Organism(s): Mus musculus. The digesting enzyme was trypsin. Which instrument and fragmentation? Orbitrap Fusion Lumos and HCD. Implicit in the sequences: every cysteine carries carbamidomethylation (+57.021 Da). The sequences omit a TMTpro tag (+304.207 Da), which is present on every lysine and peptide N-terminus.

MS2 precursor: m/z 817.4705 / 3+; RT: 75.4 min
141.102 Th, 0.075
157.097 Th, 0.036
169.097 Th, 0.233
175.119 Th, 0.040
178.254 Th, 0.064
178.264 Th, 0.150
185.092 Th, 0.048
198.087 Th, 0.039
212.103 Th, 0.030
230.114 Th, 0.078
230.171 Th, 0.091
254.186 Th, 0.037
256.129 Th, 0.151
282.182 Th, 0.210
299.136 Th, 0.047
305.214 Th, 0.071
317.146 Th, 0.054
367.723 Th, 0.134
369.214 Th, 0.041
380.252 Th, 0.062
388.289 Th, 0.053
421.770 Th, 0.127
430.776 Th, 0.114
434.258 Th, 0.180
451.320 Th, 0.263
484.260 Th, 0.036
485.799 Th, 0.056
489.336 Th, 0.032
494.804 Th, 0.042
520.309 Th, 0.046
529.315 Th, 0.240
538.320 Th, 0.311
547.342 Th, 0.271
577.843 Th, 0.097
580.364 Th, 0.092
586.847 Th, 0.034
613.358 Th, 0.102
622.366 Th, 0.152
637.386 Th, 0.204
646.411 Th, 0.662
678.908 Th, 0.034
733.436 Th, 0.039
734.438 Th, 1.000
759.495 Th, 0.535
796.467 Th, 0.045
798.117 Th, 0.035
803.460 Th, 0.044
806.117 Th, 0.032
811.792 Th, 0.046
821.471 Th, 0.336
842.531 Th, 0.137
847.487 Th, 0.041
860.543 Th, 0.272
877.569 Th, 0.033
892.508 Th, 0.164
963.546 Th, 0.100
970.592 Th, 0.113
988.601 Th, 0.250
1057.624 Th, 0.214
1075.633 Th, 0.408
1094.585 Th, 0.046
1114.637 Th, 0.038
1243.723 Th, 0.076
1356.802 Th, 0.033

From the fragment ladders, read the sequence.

The precursor is at m/z 817.4705, its charge is 3+, and its neutral mass is 2449.390 Da.

y series, C-terminal residue first, counted from water plus a proton (19.018):
y1 451.320: +432.302 = K(+304.21)
y2 580.364: +129.044 = E
y3 637.386: +57.022 = G
y4 734.438: +97.052 = P
y5 821.471: +87.033 = S
y6 892.508: +71.037 = A
y7 963.546: +71.038 = A
y8 1094.585: +131.039 = M
MH+ exceeds the last y ion by 1355.81, corresponding to an unread stretch

Reading from the N-terminal end, the b series starts at a proton (1.007):
b1 434.258: +433.251 = E with the terminal +304.21
b2 547.342: +113.084 = L/I
b3 646.411: +99.069 = V
b4 759.495: +113.084 = L/I
b5 860.543: +101.048 = T
b6 988.601: +128.058 = Q
b7 1075.633: +87.032 = S
b9 1243.723: +168.090 = a gap consistent with A + P
b10 1356.802: +113.079 = L/I

What the steps support is ELVLTQS<gap 168.090>LMAASPGEK; they leave the rest open. Leu and Ile weigh the same, so both are written L.

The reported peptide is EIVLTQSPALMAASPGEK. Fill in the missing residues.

Gap 168.090 -> PA (168.090)
The peptide's calculated mass is 2449.375 Da.

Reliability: firm
Assignments:
y4 734.438
b3 646.411
b4 759.495
b7 1075.633
y5 821.471
b5 860.543
b2 547.342
y1 451.320
b6 988.601
internal-PA 169.097
b7-H2O 1057.624
internal-PAL 282.182
y3 637.386
b1 434.258
y6 892.508
internal-SPA 256.129
b5-H2O 842.531
y4^2+ 367.723
b6-H2O 970.592
y7 963.546
y2 580.364
internal-TQ 230.114
b9 1243.723
internal-PA-CO 141.102
tag ion 305.214
internal-TQS 317.146
internal-SP 185.092
internal-TQS-H2O 299.136
y8 1094.585
precursor-NH3^3+ 811.792
y5-H2O 803.460
internal-SPAL 369.214
internal-PALMA 484.260
internal-SP-CO 157.097
b10 1356.802
internal-TQ-H2O 212.103